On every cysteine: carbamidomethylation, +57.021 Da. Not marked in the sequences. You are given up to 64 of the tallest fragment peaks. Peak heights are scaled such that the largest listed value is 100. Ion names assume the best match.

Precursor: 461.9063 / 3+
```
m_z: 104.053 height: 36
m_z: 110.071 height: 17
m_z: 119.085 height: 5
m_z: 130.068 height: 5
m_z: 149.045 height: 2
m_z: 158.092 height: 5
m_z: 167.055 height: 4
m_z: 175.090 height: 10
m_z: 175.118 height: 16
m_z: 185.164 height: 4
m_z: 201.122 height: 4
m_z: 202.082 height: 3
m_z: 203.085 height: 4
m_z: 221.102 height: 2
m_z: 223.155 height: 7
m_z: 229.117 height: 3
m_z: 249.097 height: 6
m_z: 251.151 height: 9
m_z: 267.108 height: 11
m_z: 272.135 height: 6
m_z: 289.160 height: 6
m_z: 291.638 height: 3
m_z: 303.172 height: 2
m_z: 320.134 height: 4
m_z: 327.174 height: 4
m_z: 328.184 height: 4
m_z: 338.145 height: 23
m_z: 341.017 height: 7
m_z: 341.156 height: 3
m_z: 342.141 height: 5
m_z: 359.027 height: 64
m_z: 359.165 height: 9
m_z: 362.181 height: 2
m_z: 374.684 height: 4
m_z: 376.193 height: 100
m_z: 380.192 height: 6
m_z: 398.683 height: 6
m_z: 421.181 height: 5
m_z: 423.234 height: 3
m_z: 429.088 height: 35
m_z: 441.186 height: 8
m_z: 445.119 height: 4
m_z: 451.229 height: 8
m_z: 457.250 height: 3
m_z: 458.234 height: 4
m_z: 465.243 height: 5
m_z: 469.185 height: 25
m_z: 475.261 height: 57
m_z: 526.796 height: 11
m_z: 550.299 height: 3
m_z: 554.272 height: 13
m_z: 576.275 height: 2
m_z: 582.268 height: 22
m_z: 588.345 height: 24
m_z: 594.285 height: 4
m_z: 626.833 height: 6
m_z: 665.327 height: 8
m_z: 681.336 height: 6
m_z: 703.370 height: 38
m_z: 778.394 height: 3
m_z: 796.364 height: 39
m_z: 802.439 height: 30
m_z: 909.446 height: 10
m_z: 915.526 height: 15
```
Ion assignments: 175.118 y1 +R, 289.160 y2 +N, 376.193 y3 +S, 475.261 y4 +V, 588.345 y5 +L, 703.370 y6 +D, 802.439 y7 +V, 915.526 y8 +I, 526.796 y9++ +H, 626.833 y11++ +AE, 203.085 b2 +MA, 469.185 b4 +EH, 582.268 b5 +I, 291.638 b5++, 681.336 b6 +V, 796.364 b7 +D, 398.683 b7++, 909.446 b8 +L, 158.092 y1-NH3, 272.135 y2-NH3, 359.165 y3-NH3, 457.250 y4-H2O, 458.234 y4-NH3, 175.090 a2, 441.186 a4, 554.272 a5, 201.122 internal DL-CO, 202.082 internal SN, 223.155 internal HI-CO, 229.117 internal DL, 249.097 internal EH-H2O, 251.151 internal HI, 267.108 internal EH, 320.134 internal AEH-H2O, 328.184 internal IVD, 338.145 internal AEH, 362.181 internal EHI-H2O, 380.192 internal EHI, 451.229 internal AEHI, 465.243 internal HIVD, 104.053 imm(M), 110.071 imm(H)
Matches:
1) MAEHIVDLVSNR [secure]
Monoisotopic mass: 1382.6976 Da; Share of listed intensity explained: 78%; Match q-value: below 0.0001; From protein: Glycerol-3-phosphate dehydrogenase (BATR1942_02250, A0ABM5LUL1); Location: 382-393; Protein's organism: Bacillus atrophaeus; Stretches of unproven order: none

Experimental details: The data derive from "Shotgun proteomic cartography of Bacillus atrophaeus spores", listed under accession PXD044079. The sample is from Bacillus atrophaeus ATCC 9372. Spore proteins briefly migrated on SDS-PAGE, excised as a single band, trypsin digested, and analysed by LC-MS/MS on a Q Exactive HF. The sample: strain: ATCC 9372; material: spores; extract: SDS-PAGE single band, trypsin digest. Peptides were produced with trypsin as the protease. The mass spectrometer was Q Exactive HF.